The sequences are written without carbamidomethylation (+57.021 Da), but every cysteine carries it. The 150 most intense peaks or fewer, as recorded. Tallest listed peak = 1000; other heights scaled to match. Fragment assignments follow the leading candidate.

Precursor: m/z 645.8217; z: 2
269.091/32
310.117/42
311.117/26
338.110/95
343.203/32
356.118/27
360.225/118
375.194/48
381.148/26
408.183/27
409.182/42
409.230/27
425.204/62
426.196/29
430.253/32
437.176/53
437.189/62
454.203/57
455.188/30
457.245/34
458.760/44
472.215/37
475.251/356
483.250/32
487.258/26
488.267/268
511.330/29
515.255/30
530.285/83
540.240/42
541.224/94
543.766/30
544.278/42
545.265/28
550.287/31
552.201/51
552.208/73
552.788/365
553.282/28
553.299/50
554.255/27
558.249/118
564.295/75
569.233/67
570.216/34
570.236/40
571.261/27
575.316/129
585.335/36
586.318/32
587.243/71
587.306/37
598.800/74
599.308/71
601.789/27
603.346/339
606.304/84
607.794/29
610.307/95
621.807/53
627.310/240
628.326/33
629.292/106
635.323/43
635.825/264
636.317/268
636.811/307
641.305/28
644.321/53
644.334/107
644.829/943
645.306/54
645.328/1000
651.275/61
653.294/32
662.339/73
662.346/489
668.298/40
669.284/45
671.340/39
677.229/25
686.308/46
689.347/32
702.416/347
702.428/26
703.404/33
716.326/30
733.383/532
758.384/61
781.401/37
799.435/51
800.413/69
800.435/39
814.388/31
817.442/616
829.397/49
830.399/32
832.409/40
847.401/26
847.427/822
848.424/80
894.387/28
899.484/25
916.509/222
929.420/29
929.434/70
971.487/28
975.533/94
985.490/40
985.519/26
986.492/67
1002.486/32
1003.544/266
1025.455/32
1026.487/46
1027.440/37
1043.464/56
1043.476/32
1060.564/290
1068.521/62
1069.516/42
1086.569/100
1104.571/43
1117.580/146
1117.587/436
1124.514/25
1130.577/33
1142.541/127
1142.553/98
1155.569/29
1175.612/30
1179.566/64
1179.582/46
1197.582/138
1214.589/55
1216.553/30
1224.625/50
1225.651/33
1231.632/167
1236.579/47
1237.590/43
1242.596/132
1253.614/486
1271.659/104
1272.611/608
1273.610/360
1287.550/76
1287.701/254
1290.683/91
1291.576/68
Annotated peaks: 847.43 y8+, 733.38 y7+, 662.35 y6+, 552.79 y10++, 636.81 parent-H2O++, 488.27 y9++, 575.32 y5+, 558.25 b5+, 629.29 b6+, 1086.57 y10-H2O+, 610.31 y11++, 541.22 b5-NH3+, 975.53 y9+, 848.42 y8+ iso1, 375.19 y3+, 1104.57 y10+, 540.24 b5-H2O+, 544.28 y10-NH3++, 716.33 b7+, 426.20 b4-H2O+, 601.79 y11-NH3++
Interpretation: ADEKNASSIAER
Estimated confidence: high
Mods: none | Chemical formula: C51H87N17O22 | Theoretical neutral mass: 1289.6212 Da | Intensity explained: 23% | Bonds covered: 8 of 11 | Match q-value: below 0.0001 | Observed mass: 1289.629 Da
Probably co-isolated: GNGGSVDVKDNVK/2 at m/z 644.83, with 360.23 y3+, 472.22 b6+, 475.25 y4+, 587.24 b7+, 603.35 y5+, 686.31 b8+, 702.42 y6+, 817.44 y7+, 916.51 y8+, 929.43 b10+, 1003.54 y9+, 1043.48 b11+, 1060.56 y10+, 1117.59 y11+, 1142.54 b12+, 1231.63 y12+

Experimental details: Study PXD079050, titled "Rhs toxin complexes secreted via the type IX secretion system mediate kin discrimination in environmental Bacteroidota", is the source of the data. Organism of origin: Chryseobacterium nematophagum. Recorded for this sample: material: culture supernatant (secreted proteins); time: overnight culture; extract: TCA precipitation. Proteolysis was carried out with trypsin. Spectra were acquired on timsTOF HT.